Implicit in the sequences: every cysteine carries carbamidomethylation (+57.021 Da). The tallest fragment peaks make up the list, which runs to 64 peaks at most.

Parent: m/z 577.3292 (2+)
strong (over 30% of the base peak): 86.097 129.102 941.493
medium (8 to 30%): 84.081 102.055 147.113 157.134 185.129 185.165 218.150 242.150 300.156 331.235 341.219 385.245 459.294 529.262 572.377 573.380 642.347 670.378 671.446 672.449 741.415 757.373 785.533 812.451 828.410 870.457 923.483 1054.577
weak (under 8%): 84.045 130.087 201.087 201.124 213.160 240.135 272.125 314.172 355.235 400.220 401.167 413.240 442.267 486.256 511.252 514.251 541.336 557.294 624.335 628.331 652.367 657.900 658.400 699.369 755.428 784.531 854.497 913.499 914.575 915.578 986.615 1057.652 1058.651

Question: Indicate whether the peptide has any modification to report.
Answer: Yes - deamidation on N5.

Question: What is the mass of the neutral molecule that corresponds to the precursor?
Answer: Result 1152.644 Da; calc: (m/z − 1.00728) × 2.

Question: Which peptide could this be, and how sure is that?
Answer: VIIAN[Deamidated]IYLSF 0.99

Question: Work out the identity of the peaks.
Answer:
* 86.10 = imm. L/I
* 185.17 = a2
* 213.16 = b2
* 300.16 = int(IAN[Deamidated])
* 413.24 = int(IIAN[Deamidated])
* 511.25 = y4-H2O
* 529.26 = y4
* 624.34 = y5-H2O
* 642.35 = y5
* 757.37 = y6
* 828.41 = y7
* 923.48 = y8-H2O
* 941.49 = y8
* 1054.58 = y9

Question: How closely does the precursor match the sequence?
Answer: Calculation gives m/z 577.3288, hence an error of +0.7 ppm.

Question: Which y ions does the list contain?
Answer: y4, y5, y6, y7, y8 and y9.

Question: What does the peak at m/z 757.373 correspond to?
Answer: The peak at m/z 757.373 comes from y6, that is, the last 6 residues (NIYLSF), charge 1+.

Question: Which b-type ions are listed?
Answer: b2.